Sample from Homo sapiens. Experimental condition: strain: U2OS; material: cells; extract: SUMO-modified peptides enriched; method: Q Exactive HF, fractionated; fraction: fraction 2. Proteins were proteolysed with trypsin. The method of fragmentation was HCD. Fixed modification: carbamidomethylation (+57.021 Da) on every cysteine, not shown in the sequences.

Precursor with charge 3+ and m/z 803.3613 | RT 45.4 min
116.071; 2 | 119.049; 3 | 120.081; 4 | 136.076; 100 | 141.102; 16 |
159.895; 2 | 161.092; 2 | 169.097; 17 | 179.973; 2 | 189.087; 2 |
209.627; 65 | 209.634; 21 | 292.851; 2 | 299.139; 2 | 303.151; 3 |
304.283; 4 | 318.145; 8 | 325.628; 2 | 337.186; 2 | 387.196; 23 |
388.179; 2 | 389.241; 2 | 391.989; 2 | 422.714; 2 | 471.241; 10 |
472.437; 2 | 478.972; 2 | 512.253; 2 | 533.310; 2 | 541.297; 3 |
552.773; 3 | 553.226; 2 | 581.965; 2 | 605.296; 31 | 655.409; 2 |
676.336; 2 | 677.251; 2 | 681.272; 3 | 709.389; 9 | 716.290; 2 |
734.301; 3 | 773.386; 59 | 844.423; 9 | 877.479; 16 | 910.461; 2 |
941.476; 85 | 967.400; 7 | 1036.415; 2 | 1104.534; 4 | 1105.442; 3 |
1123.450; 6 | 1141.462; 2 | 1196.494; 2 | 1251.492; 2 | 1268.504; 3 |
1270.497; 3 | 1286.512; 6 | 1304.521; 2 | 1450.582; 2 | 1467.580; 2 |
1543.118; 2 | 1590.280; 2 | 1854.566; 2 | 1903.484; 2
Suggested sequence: STFSEEANTSSYYPAPAPVM(ox)DK (very likely, 90%)
Mods: oxidation on M20
Formula: C105H154N24O39S
Precursor mass error: +3.9 ppm
Explained intensity: 76%
Bonds covered: 10 of 21
Protein match: BEN domain-containing protein 5 (BEND5, Q7L4P6)
Position in protein: 270-291
Species: Homo sapiens
Neutral mass: 2407.062 Da
Matched peaks: 136.076 Imm-Y; 941.476 y9; 773.386 y7; 605.296 y5; 387.196 y7^2+; 169.097 PA internal; 877.479 y9-64; 141.102 PA-28 internal; 471.241 y9^2+; 709.389 y7-64; 844.423 y8; 318.145 b3-18; 967.400 b9; 1123.450 b11-18; 1286.512 b12-18; 120.081 Imm-F; 1104.534 y10; 734.301 b7-18; 541.297 y5-64; 303.151 y5^2+; 681.272 b6; 552.773 y10^2+; 1036.415 b10-18; 676.336 y6; 1467.580 b13; 1141.462 b11; 1304.521 b12; 189.087 b2; 337.186 PAPA internal; 422.714 y8^2+; 161.092 a2; 533.310 PAPAPV internal; 512.253 PAPVM(ox) internal